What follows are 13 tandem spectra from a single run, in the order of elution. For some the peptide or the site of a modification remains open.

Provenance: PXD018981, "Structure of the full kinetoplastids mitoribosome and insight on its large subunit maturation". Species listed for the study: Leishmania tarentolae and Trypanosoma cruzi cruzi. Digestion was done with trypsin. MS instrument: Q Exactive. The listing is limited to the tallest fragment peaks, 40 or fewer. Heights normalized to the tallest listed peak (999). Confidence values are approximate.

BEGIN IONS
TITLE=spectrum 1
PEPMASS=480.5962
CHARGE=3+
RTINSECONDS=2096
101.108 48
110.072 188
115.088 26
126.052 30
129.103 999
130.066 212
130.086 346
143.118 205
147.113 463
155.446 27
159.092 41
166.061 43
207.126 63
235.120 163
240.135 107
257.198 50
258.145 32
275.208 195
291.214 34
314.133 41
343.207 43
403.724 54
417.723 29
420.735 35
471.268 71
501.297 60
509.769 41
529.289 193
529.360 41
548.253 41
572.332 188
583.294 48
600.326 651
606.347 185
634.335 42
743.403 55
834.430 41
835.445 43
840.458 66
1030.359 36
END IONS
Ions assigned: [(101.108, "immonium K"), (110.072, "immonium H"), (129.103, "y(1)-H2O"), (130.086, "y(1)-NH3"), (147.113, "y(1)"), (159.092, "immonium W"), (207.126, "int PH-CO"), (235.120, "int PH"), (240.135, "int EK-H2O"), (257.198, "y(2)-H2O"), (258.145, "int EK"), (275.208, "y(2)"), (343.207, "b(3)"), (417.723, "b(7)^2"), (420.735, "y(7)^2"), (501.297, "a(4)"), (509.769, "b(9)-H2O^2"), (529.289, "b(4)"), (572.332, "a(5)"), (583.294, "b(10)^2"), (600.326, "b(5)"), (606.347, "y(5)"), (743.403, "y(6)"), (840.458, "y(7)")]
Best match: RVSWAPHTTEKK, secure

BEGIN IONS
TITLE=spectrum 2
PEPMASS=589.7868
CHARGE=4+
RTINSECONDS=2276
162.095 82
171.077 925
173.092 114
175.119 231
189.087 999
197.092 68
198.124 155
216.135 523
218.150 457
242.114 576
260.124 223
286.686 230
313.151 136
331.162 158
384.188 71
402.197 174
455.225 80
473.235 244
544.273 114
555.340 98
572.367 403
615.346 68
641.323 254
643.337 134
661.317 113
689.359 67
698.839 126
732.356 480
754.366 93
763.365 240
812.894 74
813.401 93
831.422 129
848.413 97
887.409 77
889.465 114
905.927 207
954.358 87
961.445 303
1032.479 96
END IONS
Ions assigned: [(171.077, "b(2)-H2O"), (173.092, "int TA"), (175.119, "y(1)"), (189.087, "b(2)"), (198.124, "int SK-H2O"), (216.135, "int SK"), (242.114, "b(3)-H2O"), (260.124, "b(3)"), (286.686, "y(4)^2"), (313.151, "b(4)-H2O"), (331.162, "b(4)"), (402.197, "int ASKD"), (555.340, "y(4)-NH3"), (572.367, "y(4)"), (641.323, "y(11)^2"), (661.317, "b(7)"), (698.839, "y(12)^2"), (732.356, "b(8)"), (763.365, "y(13)^2"), (812.894, "y(14)^2"), (813.401, "y(14)^2 13C"), (831.422, "b(9)"), (848.413, "y(15)^2"), (905.927, "y(16)^2")]
Best match: STAASKDAVEDGNNAHTDQRLR, secure

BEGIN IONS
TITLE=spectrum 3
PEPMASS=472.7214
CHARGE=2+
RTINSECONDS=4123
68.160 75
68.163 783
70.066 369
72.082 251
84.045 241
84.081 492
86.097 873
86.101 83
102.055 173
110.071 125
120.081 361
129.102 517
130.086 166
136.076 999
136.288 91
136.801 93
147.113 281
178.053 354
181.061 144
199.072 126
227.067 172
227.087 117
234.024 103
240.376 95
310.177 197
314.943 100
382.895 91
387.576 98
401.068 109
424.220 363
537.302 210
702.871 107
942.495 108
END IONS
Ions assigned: [(84.045, "immonium E-H2O"), (84.081, "immonium K-NH3"), (86.097, "immonium L/I"), (102.055, "a(1)"), (129.102, "y(1)-H2O"), (130.086, "y(1)-NH3"), (136.076, "immonium Y"), (147.113, "y(1)"), (227.067, "b(2)-H2O"), (310.177, "y(2)"), (424.220, "y(3)"), (537.302, "y(4)")]
Best match: EDYLNYK, secure

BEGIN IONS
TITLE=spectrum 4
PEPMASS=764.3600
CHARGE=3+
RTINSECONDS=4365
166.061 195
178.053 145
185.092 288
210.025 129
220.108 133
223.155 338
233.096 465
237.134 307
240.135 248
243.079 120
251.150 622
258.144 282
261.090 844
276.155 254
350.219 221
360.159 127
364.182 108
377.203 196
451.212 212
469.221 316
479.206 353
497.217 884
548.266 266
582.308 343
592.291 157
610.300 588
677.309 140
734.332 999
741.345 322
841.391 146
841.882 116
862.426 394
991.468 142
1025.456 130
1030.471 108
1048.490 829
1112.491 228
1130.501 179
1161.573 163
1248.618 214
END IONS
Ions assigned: [(223.155, "int HL-CO"), (233.096, "a(2)"), (237.134, "int VH"), (243.079, "b(2)-H2O"), (251.150, "int HL"), (258.144, "y(2)-H2O"), (261.090, "b(2)"), (276.155, "y(2)"), (350.219, "int VHL"), (360.159, "b(3)"), (377.203, "y(3)"), (469.221, "a(4)"), (479.206, "b(4)-H2O"), (497.217, "b(4)"), (548.266, "y(5)"), (582.308, "a(5)"), (592.291, "b(5)-H2O"), (610.300, "b(5)"), (677.309, "y(6)"), (734.332, "y(7)"), (741.345, "b(6)"), (841.391, "y(17)^2"), (862.426, "y(8)"), (991.468, "y(9)"), (1025.456, "b(10)-H2O"), (1030.471, "y(10)-H2O"), (1048.490, "y(10)"), (1112.491, "b(11)-H2O"), (1130.501, "b(11)"), (1161.573, "y(11)")]
Best match: EMVHLMGSSASLGEKGEGNTEK, secure

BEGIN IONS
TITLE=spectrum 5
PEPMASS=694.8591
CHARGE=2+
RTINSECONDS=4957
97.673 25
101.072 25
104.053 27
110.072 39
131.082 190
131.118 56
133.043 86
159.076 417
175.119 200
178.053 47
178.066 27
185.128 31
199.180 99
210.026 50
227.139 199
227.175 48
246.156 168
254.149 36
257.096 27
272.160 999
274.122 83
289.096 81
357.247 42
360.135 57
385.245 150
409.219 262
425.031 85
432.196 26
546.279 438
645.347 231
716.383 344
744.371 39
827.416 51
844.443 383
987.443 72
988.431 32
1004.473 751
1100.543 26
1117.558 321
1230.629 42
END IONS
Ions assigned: [(101.072, "immonium Q"), (110.072, "immonium H"), (131.082, "a(2)"), (133.043, "immonium C(cam)"), (159.076, "b(2)"), (175.119, "y(1)"), (185.128, "int AL"), (199.180, "int LL-CO"), (227.175, "int LL"), (246.156, "y(2)"), (254.149, "b(3)-H2O"), (272.160, "b(3)"), (274.122, "int LC[Carbamidomethyl]"), (289.096, "int C[Carbamidomethyl]Q"), (357.247, "a(4)"), (360.135, "int C[Carbamidomethyl]QA"), (385.245, "b(4)"), (409.219, "y(3)"), (546.279, "y(4)"), (645.347, "y(5)"), (716.383, "y(6)"), (744.371, "b(7)"), (827.416, "y(7)-NH3"), (844.443, "y(7)"), (987.443, "y(8)-NH3"), (1004.473, "y(8)"), (1117.558, "y(9)")]
Best match: SALLC[Carbamidomethyl]QAVHYAR, secure

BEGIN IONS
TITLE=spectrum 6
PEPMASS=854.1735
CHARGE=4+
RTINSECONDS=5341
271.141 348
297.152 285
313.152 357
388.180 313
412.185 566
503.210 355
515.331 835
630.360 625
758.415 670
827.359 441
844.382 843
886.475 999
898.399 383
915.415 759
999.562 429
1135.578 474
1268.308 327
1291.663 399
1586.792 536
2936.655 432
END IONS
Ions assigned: [(271.141, "int GVN"), (313.152, "int SPAG"), (412.185, "b(5)-NH3"), (515.331, "y(4)"), (630.360, "y(5)"), (758.415, "y(6)"), (827.359, "b(10)-NH3"), (844.382, "b(10)"), (886.475, "y(7)"), (898.399, "b(11)-NH3"), (915.415, "b(11)"), (999.562, "y(8)"), (1135.578, "y(21)^2"), (1291.663, "y(10)"), (1586.792, "y(13)")]
Best match: AGVNSGSDGVAAASPAGSGVSKSHAEYIQQDVLQR, probable

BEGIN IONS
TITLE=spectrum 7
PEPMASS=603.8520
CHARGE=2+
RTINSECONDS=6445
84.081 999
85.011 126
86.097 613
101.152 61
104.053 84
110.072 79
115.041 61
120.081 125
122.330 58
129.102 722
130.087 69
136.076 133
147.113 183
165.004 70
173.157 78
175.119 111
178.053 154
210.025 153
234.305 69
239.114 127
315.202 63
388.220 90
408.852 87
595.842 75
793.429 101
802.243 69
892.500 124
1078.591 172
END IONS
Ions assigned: [(84.081, "immonium K-NH3"), (86.097, "immonium L/I"), (104.053, "immonium M"), (129.102, "y(1)-H2O"), (130.087, "y(1)-NH3"), (147.113, "y(1)"), (315.202, "b(3)"), (388.220, "y(7)-H2O^2"), (793.429, "y(7)"), (892.500, "y(8)"), (1078.591, "y(10)")]
Best match: KSVVAMMSLLK, probable

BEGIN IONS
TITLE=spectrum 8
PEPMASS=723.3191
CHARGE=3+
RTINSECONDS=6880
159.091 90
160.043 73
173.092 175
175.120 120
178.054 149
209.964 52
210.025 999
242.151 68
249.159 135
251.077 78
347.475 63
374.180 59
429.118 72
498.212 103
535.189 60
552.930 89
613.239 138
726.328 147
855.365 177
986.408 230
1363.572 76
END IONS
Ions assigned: [(175.120, "y(1)"), (498.212, "y(3)"), (613.239, "y(4)"), (726.328, "y(5)"), (855.365, "y(6)"), (986.408, "y(7)")]
Best match: DHC[Carbamidomethyl]M[Oxidation]AGKGPIVMELDC[Carbamidomethyl]YR, probable

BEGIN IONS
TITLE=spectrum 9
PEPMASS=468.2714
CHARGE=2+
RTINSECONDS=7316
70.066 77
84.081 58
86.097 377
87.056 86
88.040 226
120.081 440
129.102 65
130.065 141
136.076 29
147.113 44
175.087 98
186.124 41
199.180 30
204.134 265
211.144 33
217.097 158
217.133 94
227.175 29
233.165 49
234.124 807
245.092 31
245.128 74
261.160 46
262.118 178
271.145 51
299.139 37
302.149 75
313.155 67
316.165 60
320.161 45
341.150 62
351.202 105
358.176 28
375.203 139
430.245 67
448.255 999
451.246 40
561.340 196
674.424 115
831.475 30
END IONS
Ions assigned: [(70.066, "immonium P"), (84.081, "immonium K-NH3"), (86.097, "immonium L/I"), (87.056, "a(1)"), (120.081, "immonium F"), (129.102, "y(1)-H2O"), (147.113, "y(1)"), (186.124, "y(2)-H2O"), (199.180, "int LI-CO"), (204.134, "y(2)"), (211.144, "int IP"), (217.133, "int PF-CO"), (227.175, "int LI"), (233.165, "int FL-CO"), (234.124, "a(2)"), (245.092, "b(2)-NH3"), (245.128, "int PF"), (261.160, "int FL"), (262.118, "b(2)"), (302.149, "int PFG"), (351.202, "y(3)"), (358.176, "b(3)-NH3"), (375.203, "b(3)"), (430.245, "y(4)-H2O"), (448.255, "y(4)"), (561.340, "y(5)"), (674.424, "y(6)")]
Best match: NFLIPFGK, secure

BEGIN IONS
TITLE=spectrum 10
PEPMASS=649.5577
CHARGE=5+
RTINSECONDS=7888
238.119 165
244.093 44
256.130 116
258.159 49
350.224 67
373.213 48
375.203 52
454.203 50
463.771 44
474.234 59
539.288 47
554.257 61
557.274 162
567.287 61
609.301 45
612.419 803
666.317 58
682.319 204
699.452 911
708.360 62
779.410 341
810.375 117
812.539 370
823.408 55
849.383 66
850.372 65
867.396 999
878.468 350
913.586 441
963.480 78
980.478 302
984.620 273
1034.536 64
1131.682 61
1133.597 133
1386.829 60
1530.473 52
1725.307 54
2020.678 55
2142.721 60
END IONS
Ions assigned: [(238.119, "int PSA-H2O"), (244.093, "int DQ"), (256.130, "int PSA"), (350.224, "y(6)^2"), (454.203, "b(5)"), (474.234, "int PSAFA"), (567.287, "b(6)"), (612.419, "y(5)"), (682.319, "b(7)"), (699.452, "y(6)"), (810.375, "b(8)"), (812.539, "y(7)"), (823.408, "b(16)^2"), (849.383, "b(9)-H2O"), (850.372, "b(9)-NH3"), (867.396, "b(9)"), (913.586, "y(8)"), (980.478, "b(10)"), (984.620, "y(9)"), (1131.682, "y(10)"), (1386.829, "y(13)")]
Best match: GASTHLDQGIVATEQHLVPSAFATLSPIVKR, probable

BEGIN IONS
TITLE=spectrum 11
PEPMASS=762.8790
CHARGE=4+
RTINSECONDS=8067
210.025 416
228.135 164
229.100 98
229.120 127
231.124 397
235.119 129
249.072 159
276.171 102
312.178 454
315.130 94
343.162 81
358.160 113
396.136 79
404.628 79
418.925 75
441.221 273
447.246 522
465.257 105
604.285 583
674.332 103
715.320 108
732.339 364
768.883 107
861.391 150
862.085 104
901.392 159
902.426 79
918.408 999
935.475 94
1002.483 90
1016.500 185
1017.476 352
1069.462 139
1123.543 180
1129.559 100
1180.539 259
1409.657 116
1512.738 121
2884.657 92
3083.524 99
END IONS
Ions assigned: [(229.100, "int PM"), (229.120, "int LD"), (235.119, "int HP"), (276.171, "int FK"), (312.178, "y(2)"), (315.130, "int GEQ"), (358.160, "y(5)-NH3^2"), (441.221, "y(3)"), (447.246, "b(4)-H2O"), (465.257, "b(4)"), (604.285, "y(4)"), (715.320, "y(5)-NH3"), (732.339, "y(5)"), (768.883, "y(12)^2"), (861.391, "y(6)"), (862.085, "y(21)^3"), (918.408, "y(7)"), (1017.476, "y(8)"), (1180.539, "y(9)"), (1512.738, "b(13)")]
Best match: AQKHPMTTLDELFKDIYVGEQYEHR, probable

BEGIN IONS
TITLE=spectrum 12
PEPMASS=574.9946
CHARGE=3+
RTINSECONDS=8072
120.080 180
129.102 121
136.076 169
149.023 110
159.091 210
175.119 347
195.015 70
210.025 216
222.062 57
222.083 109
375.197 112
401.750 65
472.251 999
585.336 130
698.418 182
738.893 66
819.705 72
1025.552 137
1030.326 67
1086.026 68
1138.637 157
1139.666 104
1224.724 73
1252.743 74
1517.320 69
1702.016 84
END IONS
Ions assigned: [(120.080, "immonium F"), (159.091, "immonium W"), (175.119, "y(1)"), (375.197, "y(3)"), (472.251, "y(4)"), (585.336, "y(5)"), (698.418, "y(6)"), (1025.552, "b(8)"), (1138.637, "b(9)")]
Best match: WEFRVPPLLIPAER, probable

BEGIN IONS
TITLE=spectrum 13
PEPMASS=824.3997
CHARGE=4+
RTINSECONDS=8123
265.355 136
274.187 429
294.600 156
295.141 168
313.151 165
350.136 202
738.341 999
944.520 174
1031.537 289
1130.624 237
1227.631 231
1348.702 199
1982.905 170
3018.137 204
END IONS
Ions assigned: [(274.187, "y(2)"), (295.141, "int PNT-H2O"), (313.151, "int PNT"), (738.341, "b(7)"), (944.520, "y(8)"), (1031.537, "y(9)"), (1130.624, "y(10)"), (1348.702, "y(12)")]
Best match: HAGETLEPNTMFATYDPAAFVSDAIKQDVR, uncertain